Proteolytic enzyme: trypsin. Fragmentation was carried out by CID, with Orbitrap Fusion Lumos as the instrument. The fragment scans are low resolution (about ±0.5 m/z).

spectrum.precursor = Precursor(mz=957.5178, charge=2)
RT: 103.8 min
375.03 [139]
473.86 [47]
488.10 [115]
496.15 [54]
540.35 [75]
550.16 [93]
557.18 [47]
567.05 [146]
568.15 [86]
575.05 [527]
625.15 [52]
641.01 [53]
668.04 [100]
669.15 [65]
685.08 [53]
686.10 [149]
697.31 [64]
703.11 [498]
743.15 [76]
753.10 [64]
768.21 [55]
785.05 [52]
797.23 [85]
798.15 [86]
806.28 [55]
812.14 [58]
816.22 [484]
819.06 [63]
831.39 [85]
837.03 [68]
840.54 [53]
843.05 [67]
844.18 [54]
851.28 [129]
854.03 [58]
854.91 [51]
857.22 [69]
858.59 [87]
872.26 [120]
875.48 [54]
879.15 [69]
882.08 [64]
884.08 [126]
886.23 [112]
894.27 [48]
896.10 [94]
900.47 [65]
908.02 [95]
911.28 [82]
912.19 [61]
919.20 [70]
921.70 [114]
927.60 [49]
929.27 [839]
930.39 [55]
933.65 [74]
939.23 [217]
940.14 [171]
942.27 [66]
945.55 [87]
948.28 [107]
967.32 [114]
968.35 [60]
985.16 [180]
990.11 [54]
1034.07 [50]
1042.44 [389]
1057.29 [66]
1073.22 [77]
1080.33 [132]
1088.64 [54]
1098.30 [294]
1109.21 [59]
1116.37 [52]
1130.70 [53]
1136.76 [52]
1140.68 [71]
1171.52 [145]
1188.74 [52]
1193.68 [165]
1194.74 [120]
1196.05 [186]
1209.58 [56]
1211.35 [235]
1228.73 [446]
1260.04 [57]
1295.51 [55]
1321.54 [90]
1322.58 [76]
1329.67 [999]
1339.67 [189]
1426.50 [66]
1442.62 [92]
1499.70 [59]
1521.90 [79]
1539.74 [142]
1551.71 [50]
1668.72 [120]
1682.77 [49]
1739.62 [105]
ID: AASANGITGEILLQSLEAR (0.99)
PTMs: none | Theoretical neutral mass: 1913.0218 Da | Mass error: -0.4 ppm | Matched intensity: 61% | Cleavages seen: 16 of 18 | Observed mass: 1913.021 Da | Order not shown by the fragments: S3-N5
Fragment matches:
mz,ion
375.03,y3
488.10,y4
575.05,y5
703.11,y6
816.22,y7
929.27,y8
1042.44,y9
1171.52,y10
1228.73,y11
1329.67,y12
1442.62,y13
1499.70,y14
886.23,y17²⁺
921.70,y18²⁺
686.10,b8
743.15,b9
872.26,b10
985.16,b11
1098.30,b12
1211.35,b13
1339.67,b14
1426.50,b15
1539.74,b16
1668.72,b17
1739.62,b18
911.28,y8-H2O
567.05,b7-H2O
668.04,b8-H2O
967.32,b11-H2O
1080.33,b12-H2O
1321.54,b14-H2O
948.28,prec-H2O²⁺
912.19,y8-H2O isotope
930.39,y8 isotope